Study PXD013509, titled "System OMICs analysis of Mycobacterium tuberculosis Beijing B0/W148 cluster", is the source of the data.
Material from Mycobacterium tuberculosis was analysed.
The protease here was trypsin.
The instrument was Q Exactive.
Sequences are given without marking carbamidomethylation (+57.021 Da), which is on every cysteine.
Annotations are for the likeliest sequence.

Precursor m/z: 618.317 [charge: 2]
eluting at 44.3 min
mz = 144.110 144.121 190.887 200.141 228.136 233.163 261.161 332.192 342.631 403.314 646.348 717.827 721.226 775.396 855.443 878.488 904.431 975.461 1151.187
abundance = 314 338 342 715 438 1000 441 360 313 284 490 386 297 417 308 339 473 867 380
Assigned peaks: 646.348 = y(6), 775.396 = y(7) +E, 904.431 = y(8) +E, 975.461 = y(9) +A, 261.161 = b(2) +IF, 332.192 = b(3) +A, 233.163 = a(2)
Potential peptides:
1. IFAEEGVDLSR	highly likely
Modified residues: none
Formula: C54H86N14O19
Calculated mass: 1234.6194 Da
Explained intensity: 48%
Backbone bonds with an ion: 4 of 10
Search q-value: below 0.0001
Organism: Mycobacterium tuberculosis
Residues the ladder does not order: I1-F2, G6-R11